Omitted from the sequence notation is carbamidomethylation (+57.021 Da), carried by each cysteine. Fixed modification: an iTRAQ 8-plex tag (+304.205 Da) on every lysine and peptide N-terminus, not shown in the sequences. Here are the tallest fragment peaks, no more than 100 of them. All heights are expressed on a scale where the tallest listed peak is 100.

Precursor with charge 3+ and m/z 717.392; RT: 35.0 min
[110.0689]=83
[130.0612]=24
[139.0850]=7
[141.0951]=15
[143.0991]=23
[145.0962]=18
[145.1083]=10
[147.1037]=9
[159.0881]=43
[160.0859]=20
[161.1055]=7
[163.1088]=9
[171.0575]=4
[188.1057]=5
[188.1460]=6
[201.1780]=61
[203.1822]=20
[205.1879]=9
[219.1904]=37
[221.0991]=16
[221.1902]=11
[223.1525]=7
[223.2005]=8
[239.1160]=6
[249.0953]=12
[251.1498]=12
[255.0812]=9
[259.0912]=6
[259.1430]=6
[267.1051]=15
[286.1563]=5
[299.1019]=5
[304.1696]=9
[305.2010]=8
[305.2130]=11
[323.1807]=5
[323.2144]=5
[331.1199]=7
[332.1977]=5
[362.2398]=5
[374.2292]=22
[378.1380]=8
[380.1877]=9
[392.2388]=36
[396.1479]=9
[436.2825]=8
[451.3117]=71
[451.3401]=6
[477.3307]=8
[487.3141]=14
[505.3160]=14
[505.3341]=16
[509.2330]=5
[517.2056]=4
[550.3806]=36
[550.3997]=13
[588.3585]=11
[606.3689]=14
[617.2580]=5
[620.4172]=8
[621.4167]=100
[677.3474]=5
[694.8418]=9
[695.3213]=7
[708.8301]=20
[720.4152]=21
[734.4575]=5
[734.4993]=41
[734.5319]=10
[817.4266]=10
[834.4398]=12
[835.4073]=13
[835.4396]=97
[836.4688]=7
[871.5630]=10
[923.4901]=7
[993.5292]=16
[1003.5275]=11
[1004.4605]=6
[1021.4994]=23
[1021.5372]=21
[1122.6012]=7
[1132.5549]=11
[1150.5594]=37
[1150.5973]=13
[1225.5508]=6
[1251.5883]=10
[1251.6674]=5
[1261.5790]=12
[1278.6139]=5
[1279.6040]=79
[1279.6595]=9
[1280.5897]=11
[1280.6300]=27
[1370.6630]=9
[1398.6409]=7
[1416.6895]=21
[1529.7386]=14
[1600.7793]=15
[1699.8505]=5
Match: SLTNDWEEHLAVK [very high]
Mods: only the fixed ones | Molecular formula: C82[13C]14H152N24[15N]2O29 | Organism: Mus musculus | Order not shown by the fragments: none
What each peak is: immonium H 110.0689, immonium W 159.0881, int HL-CO 223.1525, int EH-H2O 249.0953, int HL 251.1498, int EE 259.0912, int EH 267.1051, cleaved tag 305.2130, int TND 331.1199, int EEH-H2O 378.1380, int EHL 380.1877, b1+ 392.2388, int EEH 396.1479, y5++ 436.2825, y1+ 451.3117, a2+ 477.3307, b2-H2O+ 487.3141, b2+ 505.3341, int EEHL 509.2330, y2+ 550.3806, b3-H2O+ 588.3585, b3+ 606.3689, y3+ 621.4167, b9++ 708.8301, b4+ 720.4152, y4+ 734.4993, b5-H2O+ 817.4266, b5+ 835.4396, y5+ 871.5630, a6+ 993.5292, b6-H2O+ 1003.5275, b6+ 1021.5372, b7-H2O+ 1132.5549, b7+ 1150.5594, b8-H2O+ 1261.5790, b8+ 1279.6040, b9-H2O+ 1398.6409, b10+ 1529.7386, b11+ 1600.7793, b12+ 1699.8505

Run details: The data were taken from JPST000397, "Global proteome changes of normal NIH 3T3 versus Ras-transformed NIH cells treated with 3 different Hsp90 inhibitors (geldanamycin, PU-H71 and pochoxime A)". Derived from Mus musculus. The sample: material: cultured fibroblast cells; time: 24 h treatment; medium: DMEM with 10% fetal bovine serum; mixed in run: normal NIH-3T3 and Ras-transformed NIH-3T3 cells treated with vehicle (DMSO), geldanamycin, PU-H71 or pochoxime A. Protease: trypsin. Spectrometer: TripleTOF 5600.